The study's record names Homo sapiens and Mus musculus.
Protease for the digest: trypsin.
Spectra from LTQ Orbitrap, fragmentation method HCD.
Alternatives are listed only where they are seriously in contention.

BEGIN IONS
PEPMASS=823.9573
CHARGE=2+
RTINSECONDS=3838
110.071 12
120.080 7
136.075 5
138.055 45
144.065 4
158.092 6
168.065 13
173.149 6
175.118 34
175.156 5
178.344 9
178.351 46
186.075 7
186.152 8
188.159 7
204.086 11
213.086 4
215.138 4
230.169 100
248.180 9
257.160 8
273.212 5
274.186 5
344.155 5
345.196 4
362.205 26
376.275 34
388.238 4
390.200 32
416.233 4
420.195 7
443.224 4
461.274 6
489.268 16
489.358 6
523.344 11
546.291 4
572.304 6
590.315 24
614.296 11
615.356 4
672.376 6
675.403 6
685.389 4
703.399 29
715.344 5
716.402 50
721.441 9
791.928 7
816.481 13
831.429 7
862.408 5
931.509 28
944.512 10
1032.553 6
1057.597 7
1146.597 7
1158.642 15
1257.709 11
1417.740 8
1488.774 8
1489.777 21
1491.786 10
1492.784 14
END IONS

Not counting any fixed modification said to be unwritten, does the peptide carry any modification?
Affirmative: a TMT 6/10/11-plex tag on the N-terminus and carbamidomethylation on C1.

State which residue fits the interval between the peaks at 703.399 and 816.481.
Between the peaks lies a gap of 113.082, matching leucine or isoleucine (L/I), for which the residue mass is 113.084.

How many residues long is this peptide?
A total of 12 residues.

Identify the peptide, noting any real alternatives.
1. (+229.16)-C(+57.02)VTLLDTNQVVR, almost certain

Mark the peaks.
158.092 = y1-17 | 175.118 = y1 | 215.138 = internal TL | 230.169 = whole tag | 257.160 = y2-17 | 274.186 = y2 | 344.155 = internal TNQ | 362.205 = a1 | 390.200 = b1 | 443.224 = internal TNQV | 461.274 = a2 | 489.268 = b2 | 572.304 = b3-18 | 590.315 = b3 | 615.356 = y5 | 675.403 = a4 | 685.389 = b4-18 | 703.399 = b4 | 716.402 = y6 | 816.481 = b5 | 831.429 = y7 | 931.509 = b6 | 944.512 = y8 | 1032.553 = b7 | 1057.597 = y9 | 1146.597 = b8 | 1158.642 = y10 | 1257.709 = y11

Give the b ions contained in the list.
b1, b2, b3, b4, b5, b6, b7 and b8.